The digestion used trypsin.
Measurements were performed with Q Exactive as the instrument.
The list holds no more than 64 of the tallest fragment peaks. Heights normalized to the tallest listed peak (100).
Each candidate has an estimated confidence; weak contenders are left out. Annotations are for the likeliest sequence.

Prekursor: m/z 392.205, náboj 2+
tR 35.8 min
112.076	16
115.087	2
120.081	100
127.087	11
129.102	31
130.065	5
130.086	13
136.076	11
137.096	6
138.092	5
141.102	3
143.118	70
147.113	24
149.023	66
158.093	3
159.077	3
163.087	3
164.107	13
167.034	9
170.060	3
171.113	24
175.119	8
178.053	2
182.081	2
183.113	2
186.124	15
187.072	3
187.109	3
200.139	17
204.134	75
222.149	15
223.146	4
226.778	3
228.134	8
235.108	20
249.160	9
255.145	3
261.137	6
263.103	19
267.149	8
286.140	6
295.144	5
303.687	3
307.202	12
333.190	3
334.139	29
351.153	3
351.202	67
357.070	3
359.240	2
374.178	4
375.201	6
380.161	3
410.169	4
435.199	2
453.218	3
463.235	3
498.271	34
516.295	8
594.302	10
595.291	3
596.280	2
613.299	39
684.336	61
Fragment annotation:
- 147.113: y_1 +K
- 204.134: y_2 +G
- 351.202: y_3 +F
- 498.271: y_4 +F
- 613.299: y_5 +D
- 684.336: y_6 +A
- 171.113: b_2 +VA
- 286.140: b_3 +D
- 129.102: y_1-H2O
- 130.086: y_1-NH3
- 186.124: y_2-H2O
- 187.109: y_2-NH3
- 333.190: y_3-H2O
- 595.291: y_5-H2O
- 143.118: a_2
- 159.077: internal AD-CO
- 187.072: internal AD
- 235.108: internal DF-CO
- 263.103: internal DF
- 267.149: internal FF-CO
- 295.144: internal FF
- 334.139: internal ADF
- 410.169: internal DFF
- 120.081: F immonium
Sequences that fit:
* VADFFGK (0.99)
Mods: none
Formula: C38H54N8O10
Intensity explained: 69%
Bonds covered: 6 of 6
Measured neutral mass: 782.395 Da
Order not fixed by the main ion series: none